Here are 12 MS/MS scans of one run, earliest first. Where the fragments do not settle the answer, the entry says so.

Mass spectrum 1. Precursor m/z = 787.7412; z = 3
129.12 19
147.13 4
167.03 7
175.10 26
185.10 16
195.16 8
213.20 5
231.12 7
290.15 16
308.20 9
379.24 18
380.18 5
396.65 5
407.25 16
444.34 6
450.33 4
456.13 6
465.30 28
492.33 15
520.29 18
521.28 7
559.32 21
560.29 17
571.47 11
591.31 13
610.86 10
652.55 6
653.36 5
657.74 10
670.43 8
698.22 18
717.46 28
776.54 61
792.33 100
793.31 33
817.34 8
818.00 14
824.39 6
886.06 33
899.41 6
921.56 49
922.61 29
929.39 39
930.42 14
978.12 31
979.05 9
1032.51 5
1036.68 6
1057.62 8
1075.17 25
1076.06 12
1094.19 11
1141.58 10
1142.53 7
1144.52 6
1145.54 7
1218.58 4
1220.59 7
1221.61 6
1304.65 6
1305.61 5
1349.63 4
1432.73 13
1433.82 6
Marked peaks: y1 at 175.10; y2 at 290.15; y6 at 792.33; y6 2+ at 396.65; y7 at 929.39; y7 2+ at 465.30; y8 at 1057.62; y9 at 1220.59; y10 at 1349.63; y13 2+ at 817.34; y14 2+ at 886.06; y15 2+ at 921.56; y16 2+ at 978.12; y17 3+ at 698.22; y18 2+ at 1075.17; b2 at 213.20; b4 at 407.25; b5 at 520.29; b6 at 591.31; b9 at 899.41; b9 2+ at 450.33; b11 at 1141.58; b11 2+ at 571.47; b12 at 1304.65; b13 at 1432.73; b18 2+ at 1036.68; b19 2+ at 1094.19; b2-H2O at 195.16; b14-H2O 2+ at 776.54; a2 at 185.10; a4 at 379.24; a5 at 492.33; y9 2+ or b16 3+ at 610.86; b5 13C at 521.28; y6 13C at 793.31; y7 13C at 930.42; b11 13C at 1142.53; y9 13C at 1221.61; b12 13C at 1305.61; b13 13C at 1433.82
Sequence: VIGHLAHGNLEYKHPYLEDR [99%]
Error: -0.3 ppm; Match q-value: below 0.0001; Measured neutral mass: 2360.202 Da; Order not shown by the fragments: V1-I2, G8-N9, P15-E18

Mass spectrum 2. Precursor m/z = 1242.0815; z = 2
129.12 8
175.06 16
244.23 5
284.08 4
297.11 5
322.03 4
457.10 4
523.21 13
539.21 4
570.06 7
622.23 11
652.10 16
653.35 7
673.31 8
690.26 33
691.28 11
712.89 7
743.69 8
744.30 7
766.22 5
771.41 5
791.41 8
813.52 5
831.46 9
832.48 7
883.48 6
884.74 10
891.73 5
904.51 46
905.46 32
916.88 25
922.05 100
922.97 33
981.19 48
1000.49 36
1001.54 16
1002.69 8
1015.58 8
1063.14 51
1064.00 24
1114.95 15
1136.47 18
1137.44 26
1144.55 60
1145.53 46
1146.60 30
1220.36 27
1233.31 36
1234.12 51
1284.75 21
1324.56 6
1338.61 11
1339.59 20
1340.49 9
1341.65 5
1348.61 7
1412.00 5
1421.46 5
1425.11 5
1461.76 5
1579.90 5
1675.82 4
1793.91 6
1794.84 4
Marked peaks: y1 at 175.06; y5 at 690.26; y8 at 1015.58; y16 2+ at 916.88; y17 2+ at 981.19; b5 at 523.21; b6 at 652.10; b17 at 1793.91; y5-NH3 at 673.31; a13 at 1339.59; precursor-H2O 2+ at 1233.31; y5 13C at 691.28; b17 13C at 1794.84
Sequence: AAHQDEPQFGAQSTPLDERTER [60%]
Measured neutral mass: 2482.148 Da

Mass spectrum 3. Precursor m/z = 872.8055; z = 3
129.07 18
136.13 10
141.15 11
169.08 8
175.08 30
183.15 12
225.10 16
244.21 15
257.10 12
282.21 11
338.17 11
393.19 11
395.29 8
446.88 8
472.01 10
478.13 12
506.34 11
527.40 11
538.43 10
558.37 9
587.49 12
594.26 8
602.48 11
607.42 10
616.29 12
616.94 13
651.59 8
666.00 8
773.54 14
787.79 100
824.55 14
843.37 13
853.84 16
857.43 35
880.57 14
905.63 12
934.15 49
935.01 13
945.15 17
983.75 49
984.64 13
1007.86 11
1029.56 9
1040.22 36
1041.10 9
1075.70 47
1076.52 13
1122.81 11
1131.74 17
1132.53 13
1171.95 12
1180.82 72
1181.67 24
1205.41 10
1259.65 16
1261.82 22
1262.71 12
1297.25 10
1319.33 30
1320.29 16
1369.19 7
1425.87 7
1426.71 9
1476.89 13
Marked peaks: y1 at 175.08; y16 2+ at 905.63; y17 2+ at 934.15; y18 2+ at 983.75; y19 2+ at 1040.22; y20 2+ at 1075.70; y22 3+ at 787.79; b2 at 129.07; b3 at 257.10; b6 at 538.43; y22 2+ or y9 at 1180.82; immonium Y at 136.13
Sequence: AGQPIALVGSSGGQGRPSLYFEIRR [90%]
Error: +0.6 ppm; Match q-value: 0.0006; Measured neutral mass: 2615.395 Da; Order not shown by the fragments: A1-G2, P4-I5, S10-R24

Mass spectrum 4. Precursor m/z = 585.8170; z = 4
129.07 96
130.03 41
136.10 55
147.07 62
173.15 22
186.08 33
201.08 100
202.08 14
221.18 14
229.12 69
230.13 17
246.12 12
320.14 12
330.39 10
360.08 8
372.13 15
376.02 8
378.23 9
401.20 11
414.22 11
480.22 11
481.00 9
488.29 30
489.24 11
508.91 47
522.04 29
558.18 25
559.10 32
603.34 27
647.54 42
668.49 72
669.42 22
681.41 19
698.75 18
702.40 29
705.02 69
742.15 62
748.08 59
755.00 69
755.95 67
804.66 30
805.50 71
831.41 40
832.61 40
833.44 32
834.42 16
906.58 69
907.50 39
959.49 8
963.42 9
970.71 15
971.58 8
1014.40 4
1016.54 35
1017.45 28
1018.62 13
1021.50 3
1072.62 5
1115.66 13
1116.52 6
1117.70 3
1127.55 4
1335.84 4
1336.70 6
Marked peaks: y4 at 488.29; y5 at 603.34; y6 at 702.40; y7 at 831.41; y8 at 959.49; y8 2+ at 480.22; y9 at 1016.54; y9 2+ at 508.91; y10 at 1115.66; y10 2+ at 558.18; y12 at 1335.84; y12 2+ at 668.49; y14 3+ at 522.04; y16 2+ at 906.58; y18 2+ at 1021.50; y18 3+ at 681.41; y19 3+ at 705.02; y20 3+ at 748.08; b2 at 229.12; a2 at 201.08; b4 or y3 at 401.20; y17 3+ or b18 3+ at 647.54; y17 2+ or b18 2+ at 970.71; immonium Y at 136.10; y4 13C at 489.24; y9 13C at 1017.45; y10 13C at 1116.52
Sequence: VEATKFTEVGYVGKEVDSIIR [99%]
Error: +0.7 ppm; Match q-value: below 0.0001; Measured neutral mass: 2339.239 Da; Order not shown by the fragments: T4-K5, F6-T7, E8-V9, G10-Y11, S18-R21

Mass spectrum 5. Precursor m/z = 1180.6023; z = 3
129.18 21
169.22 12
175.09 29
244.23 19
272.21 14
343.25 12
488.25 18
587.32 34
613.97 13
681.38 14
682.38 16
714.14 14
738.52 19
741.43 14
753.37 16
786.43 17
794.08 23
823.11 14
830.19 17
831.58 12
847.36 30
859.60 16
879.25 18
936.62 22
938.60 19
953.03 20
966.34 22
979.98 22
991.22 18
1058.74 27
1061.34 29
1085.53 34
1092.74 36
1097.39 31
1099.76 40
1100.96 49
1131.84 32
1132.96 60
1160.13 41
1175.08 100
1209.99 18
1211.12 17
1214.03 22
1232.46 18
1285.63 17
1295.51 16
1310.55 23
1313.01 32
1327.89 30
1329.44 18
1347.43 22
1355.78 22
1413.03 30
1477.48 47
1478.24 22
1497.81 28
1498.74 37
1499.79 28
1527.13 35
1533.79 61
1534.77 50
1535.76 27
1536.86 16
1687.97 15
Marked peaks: y1 at 175.09; y8 at 847.36; y20 2+ at 1100.96; y22 2+ at 1214.03; y25 2+ at 1355.78; y26 2+ at 1413.03; y28 2+ at 1527.13; b4 at 488.25; b5 at 587.32; b7 at 830.19; b24 2+ at 1347.43; b10-NH3 at 1097.39; y14 or y27 2+ at 1477.48
Sequence: LMDKVENGNIILHTNRTLEEVTGDQMGVTGVR [90%]
Error: -0.6 ppm; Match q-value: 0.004; Measured neutral mass: 3538.785 Da; Order not shown by the fragments: L1-K4, G8-I10, H13-D24, Q25-V31

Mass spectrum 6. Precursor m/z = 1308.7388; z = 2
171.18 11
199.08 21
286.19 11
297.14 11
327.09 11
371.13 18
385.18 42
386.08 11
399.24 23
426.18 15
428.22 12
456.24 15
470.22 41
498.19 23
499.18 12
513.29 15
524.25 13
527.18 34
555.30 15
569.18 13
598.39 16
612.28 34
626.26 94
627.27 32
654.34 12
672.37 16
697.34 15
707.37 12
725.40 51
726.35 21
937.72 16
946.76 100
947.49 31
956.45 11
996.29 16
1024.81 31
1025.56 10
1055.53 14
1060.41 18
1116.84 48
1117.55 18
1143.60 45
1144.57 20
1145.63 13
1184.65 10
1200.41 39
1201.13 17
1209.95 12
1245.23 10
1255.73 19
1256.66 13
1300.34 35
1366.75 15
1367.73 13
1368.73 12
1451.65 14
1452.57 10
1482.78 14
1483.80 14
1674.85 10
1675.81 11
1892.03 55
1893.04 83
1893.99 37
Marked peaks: y6 at 672.37; y8 at 956.45; y9 at 1055.53; y10 at 1184.65; y11 at 1255.73; y12 at 1368.73; y13 at 1482.78; y17 at 1892.03; y17 2+ at 946.76; y18 2+ at 996.29; y19 2+ at 1024.81; y20 2+ at 1060.41; y21 2+ at 1116.84; y23 2+ at 1209.95; b2 at 199.08; b4 at 385.18; b5 at 498.19; b6 at 569.18; b7 at 626.26; b8 at 725.40; b23 2+ at 1200.41; y4-H2O at 428.22; y6-H2O at 654.34; y17-H2O 2+ at 937.72; b8-H2O at 707.37; b12-NH3 at 1117.55; a2 at 171.18; a7 at 598.39; a8 at 697.34; b4 13C at 386.08; b7 13C at 627.27; b8 13C at 726.35; y11 13C at 1256.66; y13 13C at 1483.80
Sequence: VVADIAGVPAQINIAEVRKPELDAK [99%]
Error: -0.6 ppm; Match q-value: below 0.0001; Measured neutral mass: 2615.463 Da; Order not shown by the fragments: A3-D4, P9-I12, R18-K19, P20-D23, A24-K25

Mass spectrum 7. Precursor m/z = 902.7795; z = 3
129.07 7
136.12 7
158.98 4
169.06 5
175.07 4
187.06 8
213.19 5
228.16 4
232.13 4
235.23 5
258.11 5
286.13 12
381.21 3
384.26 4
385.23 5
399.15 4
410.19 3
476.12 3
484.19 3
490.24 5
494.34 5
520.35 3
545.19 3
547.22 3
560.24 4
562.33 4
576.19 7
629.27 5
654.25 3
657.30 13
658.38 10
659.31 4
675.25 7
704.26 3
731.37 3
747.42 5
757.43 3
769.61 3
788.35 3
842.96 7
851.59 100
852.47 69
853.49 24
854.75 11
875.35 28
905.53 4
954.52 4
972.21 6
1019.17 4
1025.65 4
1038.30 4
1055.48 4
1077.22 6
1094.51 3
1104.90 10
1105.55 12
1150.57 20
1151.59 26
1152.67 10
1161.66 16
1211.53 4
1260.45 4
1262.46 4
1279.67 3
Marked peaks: y4 at 490.24; y6 at 747.42; y16 2+ at 954.52; y17 2+ at 1019.17; y19 2+ at 1104.90; b2 at 187.06; b3 at 286.13; b4 at 385.23; y1-H2O at 129.07; b2-H2O at 169.06; b21-H2O 2+ at 1150.57; y9 or y20 2+ at 1161.66
Sequence: GEVVLGDEFSPDGSRLWDKETLEK [90%]
Error: -0.7 ppm; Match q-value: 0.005; Measured neutral mass: 2705.317 Da; Order not shown by the fragments: G1-E2, G6-D7, F9-D18, K19-E20, T21-K24

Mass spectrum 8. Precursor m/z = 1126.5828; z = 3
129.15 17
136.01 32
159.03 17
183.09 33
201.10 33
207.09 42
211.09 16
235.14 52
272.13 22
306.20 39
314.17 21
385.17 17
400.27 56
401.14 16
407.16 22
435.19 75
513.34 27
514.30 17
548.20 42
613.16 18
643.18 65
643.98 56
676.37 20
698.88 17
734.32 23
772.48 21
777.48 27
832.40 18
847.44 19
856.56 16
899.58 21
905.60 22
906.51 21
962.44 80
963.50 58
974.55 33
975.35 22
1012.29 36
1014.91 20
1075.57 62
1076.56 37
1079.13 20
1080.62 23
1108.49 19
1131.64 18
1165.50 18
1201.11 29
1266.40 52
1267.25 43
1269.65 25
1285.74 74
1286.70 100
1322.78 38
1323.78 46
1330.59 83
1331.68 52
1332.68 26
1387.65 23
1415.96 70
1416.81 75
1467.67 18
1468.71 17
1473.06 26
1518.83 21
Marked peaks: y3 at 400.27; y4 at 513.34; y5 at 676.37; y6 at 777.48; y7 at 905.60; y9 at 1075.57; y11 at 1285.74; y13 2+ at 772.48; y22 2+ at 1266.40; y23 2+ at 1322.78; y24 2+ at 1415.96; b2 at 235.14; b3 at 306.20; b4 at 435.19; b5 at 548.20; b6 at 734.32; b7 at 847.44; y1-H2O at 129.15; b11-NH3 at 1330.59; a2 at 207.09; a4 at 407.16; b8 or y8 at 962.44; immonium Y at 136.01; immonium W at 159.03; y3 13C at 401.14; y9 13C at 1076.56; b11-NH3 13C at 1331.68
Sequence: AYAEIWLDQEKVATTDEEPILGQTYLPRK [99%]
Error: +2.2 ppm; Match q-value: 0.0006; Measured neutral mass: 3376.727 Da; Order not shown by the fragments: A1-Y2, D8-D16, P19-I20, L21-G22, P27-K29

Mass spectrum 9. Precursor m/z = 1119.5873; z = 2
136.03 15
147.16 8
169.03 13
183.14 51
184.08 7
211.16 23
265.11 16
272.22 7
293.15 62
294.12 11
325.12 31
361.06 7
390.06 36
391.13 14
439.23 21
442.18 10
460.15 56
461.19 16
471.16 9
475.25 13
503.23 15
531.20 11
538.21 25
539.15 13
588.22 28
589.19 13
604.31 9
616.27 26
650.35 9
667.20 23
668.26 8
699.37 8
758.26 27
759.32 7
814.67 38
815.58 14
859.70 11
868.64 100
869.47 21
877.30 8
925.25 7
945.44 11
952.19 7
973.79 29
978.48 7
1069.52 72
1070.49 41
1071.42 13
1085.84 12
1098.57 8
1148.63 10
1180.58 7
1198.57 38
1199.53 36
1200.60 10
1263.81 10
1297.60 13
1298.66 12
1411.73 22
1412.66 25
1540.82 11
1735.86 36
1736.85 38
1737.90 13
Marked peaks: y1 at 147.16; y4 at 460.15; y5 at 531.20; y6 at 588.22; y8 at 758.26; y11 at 1069.52; y12 at 1198.57; y13 at 1297.60; y14 at 1411.73; y17 at 1735.86; y17 2+ at 868.64; y18 2+ at 925.25; y19 2+ at 973.79; b2 at 293.15; b3 at 390.06; b4 at 503.23; b6 at 699.37; y4-H2O at 442.18; y12-H2O at 1180.58; a2 at 265.11; a4 at 475.25; b3 13C at 391.13; y4 13C at 461.19; y6 13C at 589.19; y8 13C at 759.32; y11 13C at 1070.49; y13 13C at 1298.66; y17 13C at 1736.85
Sequence: YEPIPVQNVEPTLGIGAPTDK [99%]
Error: +0.9 ppm; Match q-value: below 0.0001; Measured neutral mass: 2237.160 Da; Order not shown by the fragments: Y1-E2, P5-V6, P11-L13, G14-I15, P18-D20

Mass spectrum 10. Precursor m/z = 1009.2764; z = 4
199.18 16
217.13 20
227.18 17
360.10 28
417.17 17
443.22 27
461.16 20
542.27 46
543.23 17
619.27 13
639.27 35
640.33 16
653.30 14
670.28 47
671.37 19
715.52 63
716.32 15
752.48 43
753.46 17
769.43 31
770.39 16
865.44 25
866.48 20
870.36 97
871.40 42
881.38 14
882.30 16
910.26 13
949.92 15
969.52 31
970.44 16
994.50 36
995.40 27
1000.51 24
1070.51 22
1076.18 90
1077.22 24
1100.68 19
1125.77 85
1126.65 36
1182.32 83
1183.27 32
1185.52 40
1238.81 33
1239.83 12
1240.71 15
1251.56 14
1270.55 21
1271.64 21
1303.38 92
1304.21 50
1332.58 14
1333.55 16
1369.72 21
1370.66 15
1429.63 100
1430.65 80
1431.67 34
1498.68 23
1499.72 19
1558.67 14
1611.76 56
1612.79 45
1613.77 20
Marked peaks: y4 at 542.27; y5 at 670.28; y6 at 769.43; y7 at 870.36; y8 at 969.52; y9 at 1070.51; y10 at 1185.52; y11 at 1332.58; y12 at 1429.63; y12 2+ at 715.52; y13 at 1558.67; y23 2+ at 1333.55; b9 at 1000.51; b12 at 1270.55; b13 at 1369.72; b14 at 1498.68; b15 at 1611.76; b20 2+ at 1076.18; b21 2+ at 1125.77; b22 2+ at 1182.32; b23 2+ at 1238.81; b24 2+ at 1303.38; y5-NH3 at 653.30; y4 13C at 543.23; y5 13C at 671.37; y6 13C at 770.39; y7 13C at 871.40; y8 13C at 970.44; b12 13C at 1271.64; b13 13C at 1370.66; y12 13C at 1430.65; b14 13C at 1499.72; b15 13C at 1612.79
Sequence: AEETSNRVINGVVELPKDQAVLIEPFDTVTVQGFYR [99%]
Error: -0.8 ppm; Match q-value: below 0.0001; Measured neutral mass: 4033.076 Da; Order not shown by the fragments: A1-I9, N10-V12, P16-A20, G33-R36

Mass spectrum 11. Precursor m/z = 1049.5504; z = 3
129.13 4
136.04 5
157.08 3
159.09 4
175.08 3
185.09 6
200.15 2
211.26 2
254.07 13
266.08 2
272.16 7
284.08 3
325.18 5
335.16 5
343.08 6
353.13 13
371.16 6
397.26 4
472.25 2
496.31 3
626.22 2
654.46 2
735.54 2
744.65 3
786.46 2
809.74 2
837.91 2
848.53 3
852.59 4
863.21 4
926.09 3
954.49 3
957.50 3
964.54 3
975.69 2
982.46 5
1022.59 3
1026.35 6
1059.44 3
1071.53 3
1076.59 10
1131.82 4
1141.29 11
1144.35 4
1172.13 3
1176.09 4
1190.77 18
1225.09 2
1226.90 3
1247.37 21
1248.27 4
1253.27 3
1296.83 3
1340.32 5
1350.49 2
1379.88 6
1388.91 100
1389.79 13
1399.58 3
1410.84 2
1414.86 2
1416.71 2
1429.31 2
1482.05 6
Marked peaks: y1 at 175.08; y7 at 735.54; y15 2+ at 852.59; y18 2+ at 1026.35; y19 2+ at 1076.59; y21 2+ at 1190.77; y22 2+ at 1247.37; y23 2+ at 1296.83; y24 2+ at 1340.32; y25 2+ at 1388.91; y27 2+ at 1482.05; b2 at 185.09; b3 at 272.16; b4 at 371.16; b7 at 654.46; b3-H2O at 254.07; b4-H2O at 353.13; y20 2+ or b21-H2O 2+ at 1141.29
Sequence: SPSVPSVLVETSFITNPEEERLLGTAAFR [99%]
Error: -0.1 ppm; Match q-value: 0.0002; Measured neutral mass: 3145.629 Da; Order not shown by the fragments: S1-P2, V9-E10, S12-I14, T15-L22, L23-F28

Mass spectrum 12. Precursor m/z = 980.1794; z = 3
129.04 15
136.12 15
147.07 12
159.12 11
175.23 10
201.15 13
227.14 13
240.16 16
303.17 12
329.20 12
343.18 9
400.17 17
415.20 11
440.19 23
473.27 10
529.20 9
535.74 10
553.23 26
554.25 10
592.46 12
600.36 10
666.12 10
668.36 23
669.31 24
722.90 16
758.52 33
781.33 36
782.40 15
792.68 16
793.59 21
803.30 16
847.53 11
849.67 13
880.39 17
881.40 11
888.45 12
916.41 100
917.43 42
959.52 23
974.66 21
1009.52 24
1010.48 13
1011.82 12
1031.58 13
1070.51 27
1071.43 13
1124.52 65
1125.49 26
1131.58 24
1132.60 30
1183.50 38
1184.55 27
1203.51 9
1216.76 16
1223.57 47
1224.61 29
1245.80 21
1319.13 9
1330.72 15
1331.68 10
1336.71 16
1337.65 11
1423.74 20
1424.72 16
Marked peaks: y2 at 303.17; y4 at 553.23; y5 at 668.36; y6 at 781.33; y7 at 880.39; y8 at 1009.52; y9 at 1124.52; y10 at 1223.57; y11 at 1336.71; y12 at 1423.74; b2 at 343.18; b6 at 803.30; b7 at 916.41; b9 at 1070.51; b9 2+ at 535.74; b10 at 1183.50; b10 2+ at 592.46; b11 at 1330.72; b12 2+ at 722.90; b13 2+ at 758.52; b23 2+ at 1319.13; a1 at 129.04; a7 at 888.45; y3 or b3 at 440.19; immonium Y at 136.12; immonium W at 159.12; y4 13C at 554.25; y6 13C at 782.40; y7 13C at 881.40; b7 13C at 917.43; y8 13C at 1010.48; b9 13C at 1071.43; y9 13C at 1125.49; b10 13C at 1184.55; y10 13C at 1224.61; b11 13C at 1331.68; y11 13C at 1337.65; y12 13C at 1424.72
Sequence: RWPAEYLPGIFNASLVDEVLDIHQR [99%]
Error: +0.9 ppm; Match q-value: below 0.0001; Measured neutral mass: 2937.516 Da; Order not shown by the fragments: R1-W2, P3-Y6, P8-G9, I22-H23, Q24-R25

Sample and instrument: Enzyme used for proteolysis: trypsin. The peptide ions were fragmented by HCD; the mass spectrometer was Orbitrap Fusion. Fragments were measured at unit resolution, so match them within 0.5 m/z.